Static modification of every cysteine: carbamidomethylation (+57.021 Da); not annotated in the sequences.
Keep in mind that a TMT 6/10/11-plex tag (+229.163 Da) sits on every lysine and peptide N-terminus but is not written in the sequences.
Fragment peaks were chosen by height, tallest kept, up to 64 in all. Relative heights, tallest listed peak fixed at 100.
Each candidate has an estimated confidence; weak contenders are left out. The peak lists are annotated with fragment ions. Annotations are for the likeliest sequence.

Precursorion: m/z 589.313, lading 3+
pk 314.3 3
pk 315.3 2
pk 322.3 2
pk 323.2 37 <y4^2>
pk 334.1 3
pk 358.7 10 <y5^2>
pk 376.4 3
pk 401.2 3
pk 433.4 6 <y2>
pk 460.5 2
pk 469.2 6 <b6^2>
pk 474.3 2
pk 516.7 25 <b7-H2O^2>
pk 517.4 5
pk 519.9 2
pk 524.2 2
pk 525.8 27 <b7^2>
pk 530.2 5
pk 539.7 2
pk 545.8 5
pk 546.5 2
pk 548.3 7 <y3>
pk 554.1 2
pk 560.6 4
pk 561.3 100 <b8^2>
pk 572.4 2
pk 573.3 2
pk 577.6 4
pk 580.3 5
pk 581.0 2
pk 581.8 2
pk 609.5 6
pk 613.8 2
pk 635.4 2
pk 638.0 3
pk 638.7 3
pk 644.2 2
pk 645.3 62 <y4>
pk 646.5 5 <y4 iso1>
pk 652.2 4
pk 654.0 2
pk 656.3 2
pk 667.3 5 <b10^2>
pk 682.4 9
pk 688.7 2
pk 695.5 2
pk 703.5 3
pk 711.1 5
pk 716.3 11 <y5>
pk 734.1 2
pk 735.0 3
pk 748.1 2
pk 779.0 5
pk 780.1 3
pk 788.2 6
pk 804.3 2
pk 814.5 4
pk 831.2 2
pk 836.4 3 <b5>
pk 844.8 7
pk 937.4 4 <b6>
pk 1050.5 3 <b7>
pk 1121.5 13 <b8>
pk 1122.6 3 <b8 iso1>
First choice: DTVCMTLAPDGK (almost certain)
Modifications: only the fixed ones
Monoisotopic mass: 1764.9156 Da
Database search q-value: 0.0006
Protein match: WD40 repeat protein (PAPYR_3362, A0ABQ8UMF2)
Species: Paratrimastix pyriformis
Measured neutral mass: 1764.917 Da

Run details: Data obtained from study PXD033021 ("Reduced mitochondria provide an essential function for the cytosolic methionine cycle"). The sample was taken from Paratrimastix pyriformis. Experimental condition: material: cells; tmt channels: differential centrifugation subcellular fractions (LOPIT). Proteolytic enzyme: trypsin. Spectra from Orbitrap Fusion, fragmentation method CID. Fragments were measured at unit resolution, so match them within 0.5 m/z.